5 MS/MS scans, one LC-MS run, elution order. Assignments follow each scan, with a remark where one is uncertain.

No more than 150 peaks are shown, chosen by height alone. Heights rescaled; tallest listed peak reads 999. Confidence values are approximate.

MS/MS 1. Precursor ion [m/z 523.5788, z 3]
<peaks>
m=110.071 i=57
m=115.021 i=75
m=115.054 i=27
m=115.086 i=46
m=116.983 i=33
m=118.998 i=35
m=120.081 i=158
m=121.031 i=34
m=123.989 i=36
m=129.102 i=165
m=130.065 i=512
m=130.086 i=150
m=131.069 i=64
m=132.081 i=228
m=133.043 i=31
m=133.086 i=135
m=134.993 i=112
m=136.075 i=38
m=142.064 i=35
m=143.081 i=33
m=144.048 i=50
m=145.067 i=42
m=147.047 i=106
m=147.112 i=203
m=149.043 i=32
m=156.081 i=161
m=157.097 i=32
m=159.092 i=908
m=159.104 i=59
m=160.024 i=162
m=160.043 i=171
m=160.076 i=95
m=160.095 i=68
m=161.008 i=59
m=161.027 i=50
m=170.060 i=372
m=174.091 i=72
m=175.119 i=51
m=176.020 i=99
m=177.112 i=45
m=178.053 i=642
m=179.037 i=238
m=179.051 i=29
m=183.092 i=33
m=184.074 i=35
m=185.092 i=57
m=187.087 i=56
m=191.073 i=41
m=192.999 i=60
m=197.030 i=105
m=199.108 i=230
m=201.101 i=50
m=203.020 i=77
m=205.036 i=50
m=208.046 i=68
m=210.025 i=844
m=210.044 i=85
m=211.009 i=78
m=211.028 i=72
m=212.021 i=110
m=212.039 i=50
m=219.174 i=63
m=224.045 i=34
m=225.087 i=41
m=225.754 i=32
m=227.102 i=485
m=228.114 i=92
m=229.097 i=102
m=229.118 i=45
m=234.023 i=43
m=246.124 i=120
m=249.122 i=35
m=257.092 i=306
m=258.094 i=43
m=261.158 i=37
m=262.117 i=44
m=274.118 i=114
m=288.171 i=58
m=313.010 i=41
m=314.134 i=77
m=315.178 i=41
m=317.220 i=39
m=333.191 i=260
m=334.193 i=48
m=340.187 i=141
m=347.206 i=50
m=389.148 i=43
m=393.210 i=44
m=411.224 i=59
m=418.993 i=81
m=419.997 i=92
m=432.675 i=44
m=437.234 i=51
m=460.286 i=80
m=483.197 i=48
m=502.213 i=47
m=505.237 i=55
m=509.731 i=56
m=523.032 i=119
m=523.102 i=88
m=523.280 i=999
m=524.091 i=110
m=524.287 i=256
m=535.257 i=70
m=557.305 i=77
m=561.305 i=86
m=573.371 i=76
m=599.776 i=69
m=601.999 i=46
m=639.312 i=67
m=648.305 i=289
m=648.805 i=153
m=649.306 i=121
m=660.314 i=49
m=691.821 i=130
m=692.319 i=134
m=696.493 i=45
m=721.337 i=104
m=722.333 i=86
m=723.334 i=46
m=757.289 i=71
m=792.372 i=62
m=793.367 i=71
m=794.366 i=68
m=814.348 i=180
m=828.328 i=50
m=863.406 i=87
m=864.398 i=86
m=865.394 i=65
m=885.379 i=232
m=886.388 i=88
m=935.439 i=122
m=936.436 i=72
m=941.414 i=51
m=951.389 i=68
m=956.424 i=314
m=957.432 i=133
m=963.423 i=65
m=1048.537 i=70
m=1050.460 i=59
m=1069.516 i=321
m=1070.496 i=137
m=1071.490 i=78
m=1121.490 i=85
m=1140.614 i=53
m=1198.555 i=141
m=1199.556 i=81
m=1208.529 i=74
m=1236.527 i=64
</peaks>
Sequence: unidentified
Neutral mass: 1567.715 Da

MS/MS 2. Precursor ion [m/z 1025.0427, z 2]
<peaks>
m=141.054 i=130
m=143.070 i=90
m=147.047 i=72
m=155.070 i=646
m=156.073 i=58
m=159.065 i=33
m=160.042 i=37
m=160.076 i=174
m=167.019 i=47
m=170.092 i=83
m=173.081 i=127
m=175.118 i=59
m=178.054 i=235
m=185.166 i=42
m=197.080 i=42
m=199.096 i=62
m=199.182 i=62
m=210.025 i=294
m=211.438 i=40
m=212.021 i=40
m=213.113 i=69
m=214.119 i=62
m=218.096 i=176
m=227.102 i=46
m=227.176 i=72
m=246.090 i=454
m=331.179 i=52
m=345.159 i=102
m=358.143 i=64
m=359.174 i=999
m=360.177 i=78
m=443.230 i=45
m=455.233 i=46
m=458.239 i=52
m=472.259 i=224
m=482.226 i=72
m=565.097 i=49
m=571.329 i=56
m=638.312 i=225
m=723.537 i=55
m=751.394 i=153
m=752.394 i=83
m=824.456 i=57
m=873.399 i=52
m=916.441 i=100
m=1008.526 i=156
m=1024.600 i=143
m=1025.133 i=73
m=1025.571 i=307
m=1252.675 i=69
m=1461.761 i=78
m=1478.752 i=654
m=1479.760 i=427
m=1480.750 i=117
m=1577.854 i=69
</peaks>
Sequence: NMIIVPEMIGSIIGVYN(deam)GK [0.85]
Precursor mass error: +1.1 ppm; Neutral mass: 2048.071 Da; Residues the ladder does not order: N1-M2, P6-E7, M8-I9, G10-I12, G14-V15, Y16-K19
Fragment annotation:
ion	m/z
int. II-28	199.182
a2	218.096
int. PE	227.102
int. II	227.176
b2	246.090
a3	331.179
int. PEM	358.143
b3	359.174
b3+i	360.177
b4-17	455.233
b4	472.259
y4	482.226
b5	571.329
y6	638.312
y7	751.394
y7+i	752.394
y10	1008.526
y12	1252.675
y14	1478.752
y14+i	1479.760
y15	1577.854

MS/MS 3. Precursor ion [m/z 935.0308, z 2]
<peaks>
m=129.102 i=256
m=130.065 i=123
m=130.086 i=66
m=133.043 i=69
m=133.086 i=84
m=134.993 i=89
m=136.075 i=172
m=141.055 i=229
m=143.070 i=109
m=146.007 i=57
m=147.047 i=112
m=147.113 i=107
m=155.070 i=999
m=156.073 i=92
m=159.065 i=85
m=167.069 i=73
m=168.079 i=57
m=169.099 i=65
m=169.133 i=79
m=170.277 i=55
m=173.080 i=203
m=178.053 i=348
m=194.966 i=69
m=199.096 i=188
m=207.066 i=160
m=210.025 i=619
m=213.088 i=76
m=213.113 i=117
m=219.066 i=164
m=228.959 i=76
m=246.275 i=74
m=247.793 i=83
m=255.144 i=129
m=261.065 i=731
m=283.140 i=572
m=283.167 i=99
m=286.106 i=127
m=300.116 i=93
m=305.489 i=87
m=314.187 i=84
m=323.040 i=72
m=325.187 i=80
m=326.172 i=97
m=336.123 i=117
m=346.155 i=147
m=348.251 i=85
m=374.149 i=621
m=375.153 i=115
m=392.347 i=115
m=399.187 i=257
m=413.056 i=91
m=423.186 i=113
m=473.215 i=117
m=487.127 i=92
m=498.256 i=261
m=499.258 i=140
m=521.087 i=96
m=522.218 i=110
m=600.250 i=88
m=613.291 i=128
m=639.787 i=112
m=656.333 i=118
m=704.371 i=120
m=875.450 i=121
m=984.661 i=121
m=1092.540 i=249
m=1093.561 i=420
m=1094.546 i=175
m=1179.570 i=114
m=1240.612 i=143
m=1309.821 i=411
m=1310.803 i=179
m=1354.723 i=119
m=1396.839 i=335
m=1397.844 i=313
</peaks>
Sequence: (carb)-GC(cam)IVSPDLSVLNLVIVK [0.40]
Neutral mass: 1868.047 Da
Fragment annotation:
ion	m/z
y1-18	129.102
y1-17	130.086
immonium C(cam)	133.043
y1	147.113
b2	261.065
int. SPD	300.116
int. PDL	326.172
a3	346.155
b3	374.149
b3+i	375.153
int. VSPD	399.187
b4	473.215
y13	1396.839
y13+i	1397.844

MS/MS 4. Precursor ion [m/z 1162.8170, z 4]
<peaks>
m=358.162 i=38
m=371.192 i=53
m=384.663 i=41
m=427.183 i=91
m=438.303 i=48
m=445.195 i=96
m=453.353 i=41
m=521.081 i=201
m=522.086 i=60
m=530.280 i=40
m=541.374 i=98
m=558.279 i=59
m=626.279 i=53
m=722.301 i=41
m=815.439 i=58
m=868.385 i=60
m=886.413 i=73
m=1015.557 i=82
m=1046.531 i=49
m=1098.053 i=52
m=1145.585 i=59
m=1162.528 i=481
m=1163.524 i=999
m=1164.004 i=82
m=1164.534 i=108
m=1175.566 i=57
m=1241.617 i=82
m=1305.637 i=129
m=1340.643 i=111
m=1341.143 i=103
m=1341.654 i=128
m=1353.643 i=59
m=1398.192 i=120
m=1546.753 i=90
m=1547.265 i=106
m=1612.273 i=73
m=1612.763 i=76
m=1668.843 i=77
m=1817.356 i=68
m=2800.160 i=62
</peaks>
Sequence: IEDSIEQAIQWLEGNQLAEADEFEDKMKELESIC(cam)NPIIAK at M+1 [0.50]
Neutral mass: 4647.239 Da (M+1 peak)
Fragment annotation:
ion	m/z
b3	358.162
int. IEQ	371.192
b4-18	427.183
b4	445.195
a5	530.280
y5	541.374
b5	558.279
y7	815.439
b8	886.413
y9	1015.557
y23^2	1340.643
y23^2+i	1341.143
y23^2+2i	1341.654
y27^2	1546.753
y27^2+i	1547.265

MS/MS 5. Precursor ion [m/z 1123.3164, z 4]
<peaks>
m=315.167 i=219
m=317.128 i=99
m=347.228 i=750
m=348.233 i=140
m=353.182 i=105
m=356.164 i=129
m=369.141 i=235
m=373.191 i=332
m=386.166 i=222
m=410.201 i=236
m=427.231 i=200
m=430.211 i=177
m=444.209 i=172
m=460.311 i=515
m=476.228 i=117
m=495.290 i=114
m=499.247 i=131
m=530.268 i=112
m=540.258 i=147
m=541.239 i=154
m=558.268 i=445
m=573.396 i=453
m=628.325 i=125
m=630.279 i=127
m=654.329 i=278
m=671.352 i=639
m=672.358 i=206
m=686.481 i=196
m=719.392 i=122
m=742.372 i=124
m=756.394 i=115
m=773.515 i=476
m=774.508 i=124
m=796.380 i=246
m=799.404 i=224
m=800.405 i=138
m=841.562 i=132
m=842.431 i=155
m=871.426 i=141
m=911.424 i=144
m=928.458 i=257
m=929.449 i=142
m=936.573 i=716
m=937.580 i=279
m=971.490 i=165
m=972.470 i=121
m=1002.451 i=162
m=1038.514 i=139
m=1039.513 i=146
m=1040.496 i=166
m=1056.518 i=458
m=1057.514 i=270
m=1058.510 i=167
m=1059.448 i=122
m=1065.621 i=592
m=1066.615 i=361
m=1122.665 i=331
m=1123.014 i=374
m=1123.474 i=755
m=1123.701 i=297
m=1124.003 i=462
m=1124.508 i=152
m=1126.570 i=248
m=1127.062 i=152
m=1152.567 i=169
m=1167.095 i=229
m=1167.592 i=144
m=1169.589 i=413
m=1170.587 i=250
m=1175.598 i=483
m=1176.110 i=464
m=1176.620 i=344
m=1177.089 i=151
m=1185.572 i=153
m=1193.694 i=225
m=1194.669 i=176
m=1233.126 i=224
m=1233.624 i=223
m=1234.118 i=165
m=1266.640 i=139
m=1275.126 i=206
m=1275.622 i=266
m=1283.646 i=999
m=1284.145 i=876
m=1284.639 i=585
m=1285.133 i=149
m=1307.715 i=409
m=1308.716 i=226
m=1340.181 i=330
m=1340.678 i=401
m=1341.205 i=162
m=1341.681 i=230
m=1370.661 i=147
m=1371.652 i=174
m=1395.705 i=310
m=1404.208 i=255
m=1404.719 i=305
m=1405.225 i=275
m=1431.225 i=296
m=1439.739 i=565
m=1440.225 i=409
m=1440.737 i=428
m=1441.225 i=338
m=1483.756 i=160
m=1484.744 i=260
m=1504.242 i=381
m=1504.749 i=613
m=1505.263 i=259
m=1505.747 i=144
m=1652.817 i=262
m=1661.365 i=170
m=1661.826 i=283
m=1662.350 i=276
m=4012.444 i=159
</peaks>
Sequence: GQLQMIQEQISNLEAQITDVRQEIEC(cam)QNQEYSLLLSIK [0.99]
Precursor mass error: -2.3 ppm; Neutral mass: 4489.236 Da; Residues the ladder does not order: G1-Q4, S11-N12, V20-Q27, S36-K38
Fragment annotation:
ion	m/z
int. ISN	315.167
y3	347.228
y3+i	348.233
int. LQM	373.191
int. QEQ	386.166
b4-17	410.201
b4	427.231
int. SNLE	444.209
y4	460.311
int. IQEQ	499.247
b5-18	540.258
b5-17	541.239
b5	558.268
y5	573.396
b6-17	654.329
b6	671.352
b6+i	672.358
y6	686.481
y7	773.515
b7	799.404
b7+i	800.405
b8-17	911.424
b8	928.458
y8	936.573
y8+i	937.580
b9-18	1038.514
y17-17^2	1039.513
b9	1056.518
b9+i	1057.514
b9+2i	1058.510
y9	1065.621
b10-17	1152.567
y19-17^2	1167.095
y19-17^2+i	1167.592
b10	1169.589
b10+i	1170.587
y19^2	1175.598
y19^2+i	1176.110
y19^2+2i	1176.620
y10	1193.694
y20^2	1233.126
y20^2+i	1233.624
y20^2+2i	1234.118
y21-17^2	1275.126
y21-17^2+i	1275.622
y21^2	1283.646
y21^2+i	1284.145
y21^2+2i	1284.639
y21^2+3i	1285.133
y11	1307.715
y11+i	1308.716
y22^2	1340.181
y22^2+i	1340.678
b12	1370.661
y23-17^2	1395.705
y23^2	1404.208
y23^2+i	1404.719
y23^2+2i	1405.225
y24-17^2	1431.225
y24^2	1439.739
b13	1483.756
y25^2	1504.242
y25^2+i	1504.749
y25^2+2i	1505.263
y28-17^2	1652.817
y28^2	1661.365

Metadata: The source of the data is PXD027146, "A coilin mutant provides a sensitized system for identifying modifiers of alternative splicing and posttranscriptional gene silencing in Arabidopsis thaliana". The material is from Arabidopsis thaliana. Conditions of this sample: strain: Col-0; material: seedlings; time: 2 weeks old. Protease used: trypsin. For these measurements the instrument was Q Exactive and fragmentation was done by HCD.